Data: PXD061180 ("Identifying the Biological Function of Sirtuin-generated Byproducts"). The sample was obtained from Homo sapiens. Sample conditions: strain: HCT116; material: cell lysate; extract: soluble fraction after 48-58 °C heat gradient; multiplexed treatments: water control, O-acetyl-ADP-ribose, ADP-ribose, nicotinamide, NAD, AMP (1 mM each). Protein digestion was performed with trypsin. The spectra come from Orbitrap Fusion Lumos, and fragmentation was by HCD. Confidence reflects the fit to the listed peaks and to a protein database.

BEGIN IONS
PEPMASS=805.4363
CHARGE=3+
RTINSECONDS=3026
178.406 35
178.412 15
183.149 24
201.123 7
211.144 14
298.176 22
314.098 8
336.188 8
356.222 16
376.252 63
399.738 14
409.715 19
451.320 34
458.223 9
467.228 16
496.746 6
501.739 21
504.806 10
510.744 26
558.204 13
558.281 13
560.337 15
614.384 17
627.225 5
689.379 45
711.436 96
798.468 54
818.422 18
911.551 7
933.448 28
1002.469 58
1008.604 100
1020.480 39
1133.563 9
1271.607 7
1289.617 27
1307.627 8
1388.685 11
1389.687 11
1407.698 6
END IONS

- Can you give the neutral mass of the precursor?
  Neutral mass: 2413.287 Da; formula: (m/z − 1.00728) × 3.

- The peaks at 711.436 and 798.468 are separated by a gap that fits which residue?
  The observed gap, 87.032, agrees with the residue mass of serine (S), 87.032.

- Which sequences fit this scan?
  (tmtpro)-APSEEDSLSSVPISPYK(tmtpro) (prob. 0.99)

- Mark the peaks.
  [(451.320, "y1"), (614.384, "y2"), (711.436, "y3"), (356.222, "y3^2"), (798.468, "y4"), (399.738, "y4^2"), (911.551, "y5"), (1008.604, "y6"), (504.806, "y6^2"), (376.252, "b1"), (560.337, "b3"), (689.379, "b4"), (818.422, "b5"), (933.448, "b6"), (1020.480, "b7"), (1133.563, "b8"), (1307.627, "b10"), (1002.469, "b7-H2O"), (1289.617, "b10-H2O"), (1388.685, "b11-H2O"), (183.149, "internal PI-CO"), (201.123, "internal SL"), (211.144, "internal PI"), (298.176, "internal PIS"), (558.204, "internal PSEED"), (1389.687, "b11-H2O+i")]

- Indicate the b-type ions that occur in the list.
  b1, b3, b4, b5, b6, b7, b8 and b10.